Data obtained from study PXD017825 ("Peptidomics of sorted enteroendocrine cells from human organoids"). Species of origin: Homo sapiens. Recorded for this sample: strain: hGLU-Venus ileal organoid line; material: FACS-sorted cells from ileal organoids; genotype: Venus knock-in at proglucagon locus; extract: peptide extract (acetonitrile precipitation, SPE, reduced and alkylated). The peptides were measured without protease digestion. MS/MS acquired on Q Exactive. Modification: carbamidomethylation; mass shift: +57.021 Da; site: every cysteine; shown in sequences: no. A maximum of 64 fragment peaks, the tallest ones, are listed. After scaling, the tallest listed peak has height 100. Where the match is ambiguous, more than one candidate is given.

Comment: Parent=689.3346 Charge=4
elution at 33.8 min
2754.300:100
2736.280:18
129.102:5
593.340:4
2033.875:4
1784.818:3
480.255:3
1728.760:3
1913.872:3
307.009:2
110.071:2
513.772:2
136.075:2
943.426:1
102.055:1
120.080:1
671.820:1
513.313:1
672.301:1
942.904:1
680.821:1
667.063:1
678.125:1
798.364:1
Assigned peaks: 480.255 y4+; 593.340 y5+; 513.772 y9++; 1784.818 y15+; 1913.872 y16+; 672.301 b11++; 1728.760 b14+; 2033.875 b17+; 798.364 b13-H2O++; 942.904 b16-H2O++; 2754.300 precursor+; 102.055 immonium E; 120.080 immonium F
Peptide: KRLEGQEEEEDNRDSSMKLSFRA [90%]
Modifications: none; Bonds covered: 7 of 22; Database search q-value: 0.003; From protein: Chromogranin-A (CHGA, P10645); Species: Homo sapiens; Residues the ladder does not order: K1-E7, E9-D11, N12-D14, S15-M17, S20-A23